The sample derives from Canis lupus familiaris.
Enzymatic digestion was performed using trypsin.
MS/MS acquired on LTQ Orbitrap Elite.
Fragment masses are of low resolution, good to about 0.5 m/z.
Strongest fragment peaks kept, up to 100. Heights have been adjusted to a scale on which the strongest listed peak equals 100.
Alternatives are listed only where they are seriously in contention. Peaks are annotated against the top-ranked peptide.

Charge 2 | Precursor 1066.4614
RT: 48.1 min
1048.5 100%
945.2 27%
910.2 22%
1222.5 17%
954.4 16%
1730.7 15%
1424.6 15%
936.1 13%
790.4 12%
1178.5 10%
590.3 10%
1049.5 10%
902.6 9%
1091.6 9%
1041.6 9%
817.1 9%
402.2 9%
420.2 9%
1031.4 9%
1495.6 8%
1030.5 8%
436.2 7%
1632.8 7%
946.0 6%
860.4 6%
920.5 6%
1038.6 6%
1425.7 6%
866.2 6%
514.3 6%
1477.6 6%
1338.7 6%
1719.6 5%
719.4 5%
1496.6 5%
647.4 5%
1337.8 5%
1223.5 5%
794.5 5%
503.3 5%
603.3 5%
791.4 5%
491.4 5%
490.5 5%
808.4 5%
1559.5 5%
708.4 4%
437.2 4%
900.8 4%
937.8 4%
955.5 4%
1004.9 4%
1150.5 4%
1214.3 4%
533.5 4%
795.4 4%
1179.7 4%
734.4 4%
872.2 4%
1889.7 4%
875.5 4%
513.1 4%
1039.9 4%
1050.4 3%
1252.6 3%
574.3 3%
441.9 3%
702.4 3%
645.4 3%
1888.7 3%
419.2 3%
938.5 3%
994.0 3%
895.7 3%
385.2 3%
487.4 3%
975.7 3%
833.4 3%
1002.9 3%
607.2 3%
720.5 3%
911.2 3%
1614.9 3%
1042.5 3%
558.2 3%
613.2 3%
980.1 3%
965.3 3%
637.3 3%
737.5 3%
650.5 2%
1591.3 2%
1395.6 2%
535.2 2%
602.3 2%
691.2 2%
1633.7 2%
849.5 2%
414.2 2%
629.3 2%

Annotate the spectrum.
402.2 -> y_4, 574.3 -> y_6, 737.5 -> y_7, 794.5 -> y_8, 954.4 -> y_9, 1091.6 -> y_10, 1222.5 -> y_11, 1424.6 -> y_13, 1495.6 -> y_14, 1632.8 -> y_15, 817.1 -> y_15++, 1719.6 -> y_16, 860.4 -> y_16++, 910.2 -> y_17++, 637.3 -> b_6, 708.4 -> b_7, 1041.6 -> b_10, 1178.5 -> b_11, 1338.7 -> b_12, 1395.6 -> b_13, 1730.7 -> b_16, 1888.7 -> b_18, 719.4 -> y_7-H2O, 1477.6 -> y_14-H2O, 936.1 -> b_18-H2O++, 945.2 -> y_18++ or b_18++, 720.5 -> y_7-H2O iso1, 955.5 -> y_9 iso1, 1042.5 -> b_10 iso1, 1179.7 -> b_11 iso1, 1223.5 -> y_11 iso1, 1425.7 -> y_13 iso1, 1496.6 -> y_14 iso1, 1633.7 -> y_15 iso1, 1889.7 -> b_18 iso1

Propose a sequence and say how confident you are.
LEAVSHASDMHC[Carbamidomethyl]GYGDSAPK
Assignment confidence: 99%
Other candidates: none close

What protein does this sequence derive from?
Adenylyl cyclase-associated protein (CAP1, A0A8C0YXX5), residues 18 to 37; number of other genes with the same peptide: 1.